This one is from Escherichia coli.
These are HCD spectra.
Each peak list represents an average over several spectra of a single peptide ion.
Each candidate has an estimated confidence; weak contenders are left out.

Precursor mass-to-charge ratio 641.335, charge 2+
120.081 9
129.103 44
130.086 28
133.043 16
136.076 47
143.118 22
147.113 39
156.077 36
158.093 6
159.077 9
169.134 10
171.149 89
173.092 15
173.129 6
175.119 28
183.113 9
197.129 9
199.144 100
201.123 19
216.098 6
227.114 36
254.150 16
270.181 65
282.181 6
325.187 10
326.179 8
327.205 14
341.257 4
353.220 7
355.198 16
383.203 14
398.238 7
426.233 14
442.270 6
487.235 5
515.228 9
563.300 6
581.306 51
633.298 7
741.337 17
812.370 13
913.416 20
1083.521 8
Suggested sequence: VVAVTAC[Carbamidomethyl]PTGVAH
Confidence: 0.99
Runners-up: none found
Formula: C55H92N16O17S; Matched intensity: 63%; Backbone bonds with an ion: 10 of 12; Protein: PTS system fructose-specific EIIB'BC component (fruA, P20966); Location: 106-118; Taxon: Escherichia coli; Residues whose order the peaks leave open: P8-T9
Matched peaks: b2 = 199.144 | a2 = 171.149 | b3 = 270.181 | y6 = 581.306 | y1 = 156.077 | y2 = 227.114 | y9 = 913.416 | internal VT = 201.123 | y7 = 741.337 | immonium C(cam) = 133.043 | internal PTGV = 355.198 | internal TA = 173.092 | y4 = 383.203 | internal PTGVA = 426.233 | y8 = 812.370 | internal VT-H2O = 183.113 | internal TG = 159.077 | y3 = 326.179 | y11 = 1083.521 | internal VT-CO = 173.129 | y6-H2O = 563.300